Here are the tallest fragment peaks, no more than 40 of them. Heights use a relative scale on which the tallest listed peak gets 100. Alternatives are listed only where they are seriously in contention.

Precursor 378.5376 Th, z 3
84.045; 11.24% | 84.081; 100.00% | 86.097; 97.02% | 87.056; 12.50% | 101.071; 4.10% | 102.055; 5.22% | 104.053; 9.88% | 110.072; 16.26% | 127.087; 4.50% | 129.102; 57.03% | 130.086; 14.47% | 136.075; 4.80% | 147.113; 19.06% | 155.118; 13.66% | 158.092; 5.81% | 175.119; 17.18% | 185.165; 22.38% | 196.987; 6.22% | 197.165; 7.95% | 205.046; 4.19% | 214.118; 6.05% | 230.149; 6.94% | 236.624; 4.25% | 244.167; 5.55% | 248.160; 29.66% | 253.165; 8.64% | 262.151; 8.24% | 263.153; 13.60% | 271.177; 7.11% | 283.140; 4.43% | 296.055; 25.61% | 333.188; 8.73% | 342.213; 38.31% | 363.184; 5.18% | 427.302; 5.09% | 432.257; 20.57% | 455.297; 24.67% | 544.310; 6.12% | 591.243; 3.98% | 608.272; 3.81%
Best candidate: KAAALANMDTK
ID confidence: very strong, 99%
Alternatives: nothing close
Chemical formula: C47H84N14O16S; Mass error: -0.1 ppm; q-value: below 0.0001; Order not shown by the fragments: K1-A3, N7-M8
Peak identities:
84.081	Imm-K-NH3
86.097	Imm-L/I
87.056	Imm-N
104.053	Imm-M
127.087	b3-H2O²⁺
129.102	y1-H2O
130.086	y1-NH3
147.113	y1
214.118	int(AAA)
230.149	y2-H2O
248.160	y2
253.165	b3-H2O
271.177	b3
342.213	b4
363.184	y3
427.302	a5
455.297	b5
591.243	y5-NH3
608.272	y5

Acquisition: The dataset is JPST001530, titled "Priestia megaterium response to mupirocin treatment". The biological source of the sample is Priestia megaterium NBRC 15308 = ATCC 14581. Experimental condition: strain: NBRC 15308 (ATCC 14581). Cleaved with trypsin. The instrument in this experiment was Q Exactive.